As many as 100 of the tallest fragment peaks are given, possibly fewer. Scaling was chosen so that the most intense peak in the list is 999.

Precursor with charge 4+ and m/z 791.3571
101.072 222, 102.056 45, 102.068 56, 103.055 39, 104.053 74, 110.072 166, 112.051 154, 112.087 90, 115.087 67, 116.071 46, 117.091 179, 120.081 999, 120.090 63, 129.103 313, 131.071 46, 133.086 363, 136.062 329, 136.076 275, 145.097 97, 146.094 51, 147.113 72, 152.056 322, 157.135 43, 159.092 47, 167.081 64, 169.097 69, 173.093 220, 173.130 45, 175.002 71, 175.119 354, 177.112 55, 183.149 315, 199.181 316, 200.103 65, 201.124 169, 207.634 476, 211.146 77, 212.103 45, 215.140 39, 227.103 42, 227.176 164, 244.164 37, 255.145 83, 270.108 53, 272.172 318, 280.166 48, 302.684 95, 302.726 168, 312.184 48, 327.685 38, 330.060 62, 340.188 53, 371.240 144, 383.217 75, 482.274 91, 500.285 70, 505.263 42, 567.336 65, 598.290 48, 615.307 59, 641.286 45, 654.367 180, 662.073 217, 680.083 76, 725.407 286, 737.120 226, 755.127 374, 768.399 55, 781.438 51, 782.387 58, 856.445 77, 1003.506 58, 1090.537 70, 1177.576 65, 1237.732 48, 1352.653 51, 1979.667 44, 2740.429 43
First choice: TAAQFSVS[Phospho]PSTFQS[Phospho]PISSSSFMASALAHR via the M+2 peak
Estimated confidence: speculative, 30%
Also possible: TAAQFS[Phospho]VSPSTFQS[Phospho]PISSSSFMASALAHR via the M+2 peak, speculative, 10%; TAAQFS[Phospho]VS[Phospho]PSTFQSPISSSSFMASALAHR via the M+2 peak, speculative, 10%; TAAQFSVS[Phospho]PS[Phospho]TFQSPISSSSFMASALAHR via the M+2 peak, speculative, 5%
Peak annotations under the best match:
101.072 → immonium Q
104.053 → immonium M
110.072 → immonium H
112.087 → immonium R-NH3
120.081 → immonium F
145.097 → a2
173.093 → b2
175.119 → y1
312.184 → y2
327.685 → y6^2+
383.217 → y3
567.336 → y5
654.367 → y6
725.407 → y7
856.445 → y8
1003.506 → y9
1090.537 → y10
1177.576 → y11

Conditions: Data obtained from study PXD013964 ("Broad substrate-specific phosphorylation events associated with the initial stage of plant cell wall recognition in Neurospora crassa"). Sample origin: Neurospora crassa. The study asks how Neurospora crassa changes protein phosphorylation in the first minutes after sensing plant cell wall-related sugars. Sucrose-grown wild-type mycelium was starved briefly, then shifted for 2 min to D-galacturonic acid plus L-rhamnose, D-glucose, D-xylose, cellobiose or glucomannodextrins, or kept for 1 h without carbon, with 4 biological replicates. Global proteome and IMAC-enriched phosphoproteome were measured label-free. Recorded for this sample: strain: FGSC 2489; genotype: wild type; medium: Vogel's salts, pre-grown on 2% sucrose; treatment: D-glucose; dose: 2 mM; time: 2 minute; extract: IMAC phosphopeptide enrichment. Protein cleavage by trypsin. Acquisition was done on Q Exactive.